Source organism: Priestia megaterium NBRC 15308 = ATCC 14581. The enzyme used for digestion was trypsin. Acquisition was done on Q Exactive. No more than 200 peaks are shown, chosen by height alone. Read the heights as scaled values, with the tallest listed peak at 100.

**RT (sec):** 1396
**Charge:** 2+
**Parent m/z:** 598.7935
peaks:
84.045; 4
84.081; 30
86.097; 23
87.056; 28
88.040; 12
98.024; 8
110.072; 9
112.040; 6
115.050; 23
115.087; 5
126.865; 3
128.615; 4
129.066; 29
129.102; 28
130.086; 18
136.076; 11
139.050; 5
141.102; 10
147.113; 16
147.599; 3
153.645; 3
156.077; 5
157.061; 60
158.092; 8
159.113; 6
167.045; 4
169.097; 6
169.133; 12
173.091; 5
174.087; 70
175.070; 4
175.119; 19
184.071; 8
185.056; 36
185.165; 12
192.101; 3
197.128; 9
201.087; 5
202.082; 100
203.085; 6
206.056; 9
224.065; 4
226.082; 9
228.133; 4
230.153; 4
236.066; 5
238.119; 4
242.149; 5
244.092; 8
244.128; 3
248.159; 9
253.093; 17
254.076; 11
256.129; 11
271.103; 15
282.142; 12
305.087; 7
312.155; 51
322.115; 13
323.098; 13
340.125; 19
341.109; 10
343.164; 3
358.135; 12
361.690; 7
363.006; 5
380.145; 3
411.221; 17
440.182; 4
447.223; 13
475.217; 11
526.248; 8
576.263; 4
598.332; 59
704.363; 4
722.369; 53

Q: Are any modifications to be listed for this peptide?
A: No modifications to list.

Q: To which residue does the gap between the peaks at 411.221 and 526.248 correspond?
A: Gap: 115.027 | Match: aspartate (D) | Residue mass: 115.027

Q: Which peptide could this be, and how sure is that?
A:
  NSSSVPVDYTK, probability 99%

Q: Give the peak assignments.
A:
y1+ 147.113
y2+ 248.159
y3+ 411.221
y4+ 526.248
y6+ 722.369
y6++ 361.690
b2+ 202.082
b5+ 475.217
y1-H2O+ 129.102
y1-NH3+ 130.086
y2-H2O+ 230.153
y6-H2O+ 704.363
b2-H2O+ 184.071
b2-NH3+ 185.056
b3-H2O+ 271.103
b4-H2O+ 358.135
a1+ 87.056
a2+ 174.087
internal SS-H2O 157.061
internal VP-CO 169.133
internal SS 175.070
internal VP 197.128
internal PVD 312.155
internal DYT 380.145
internal PVDYT 576.263
K-NH3 immonium 84.081
D immonium 88.040
Y immonium 136.076
b2+ 13C 203.085

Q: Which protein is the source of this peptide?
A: Rqc2 homolog RqcH (rqcH, A0A0B6A6P2), residues 522 to 532.

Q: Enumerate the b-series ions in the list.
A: b2 and b5.

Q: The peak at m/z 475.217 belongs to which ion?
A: The identity of the m/z 475.217 peak is b5+: the first 5 residues (NSSSV), charge 1+.